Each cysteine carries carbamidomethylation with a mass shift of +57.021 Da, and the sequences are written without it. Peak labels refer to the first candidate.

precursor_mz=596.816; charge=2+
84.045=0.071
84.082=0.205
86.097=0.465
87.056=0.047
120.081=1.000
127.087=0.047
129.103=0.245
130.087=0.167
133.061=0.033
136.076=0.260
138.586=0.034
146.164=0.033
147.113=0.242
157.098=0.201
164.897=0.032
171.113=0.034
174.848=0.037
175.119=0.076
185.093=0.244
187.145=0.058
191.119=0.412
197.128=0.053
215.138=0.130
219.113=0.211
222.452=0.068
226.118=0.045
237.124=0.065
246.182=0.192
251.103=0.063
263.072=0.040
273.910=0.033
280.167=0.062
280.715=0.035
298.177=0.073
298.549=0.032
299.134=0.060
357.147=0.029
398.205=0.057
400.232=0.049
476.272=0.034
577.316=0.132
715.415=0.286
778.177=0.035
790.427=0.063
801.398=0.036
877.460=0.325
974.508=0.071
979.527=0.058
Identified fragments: 147.113 -> y1 | 246.182 -> y2 | 476.272 -> y4 | 577.316 -> y5 | 790.427 -> y7 | 877.460 -> y8 | 974.508 -> y9 | 219.113 -> b2 | 129.103 -> y1-H2O | 130.087 -> y1-NH3 | 191.119 -> a2 | 157.098 -> internal PS-CO | 185.093 -> internal PS | 299.134 -> internal PSN | 398.205 -> internal PSNV | 84.045 -> immonium E-H2O | 84.082 -> immonium K-NH3 | 87.056 -> immonium N | 120.081 -> immonium F
Candidate: FAPSNVTTEVK 0.99
Mods: none
Formula: C53H85N13O18
Cleavages seen: 7 of 10
Peptide ends: one end was not made by the enzyme
Residues whose order the peaks leave open: F1-A2, N5-V6, T8-E9

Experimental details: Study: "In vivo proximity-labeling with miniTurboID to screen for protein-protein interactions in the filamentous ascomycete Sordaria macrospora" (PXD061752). Taxonomy: Sordaria macrospora. Recorded for this sample: material: mycelium, biotin affinity-enriched proteins; medium: Biomalt maize medium. Cleaved with trypsin. MS/MS acquired on Q Exactive HF. Fragment peaks have been charge-reduced to 1+ wherever their charge could be determined.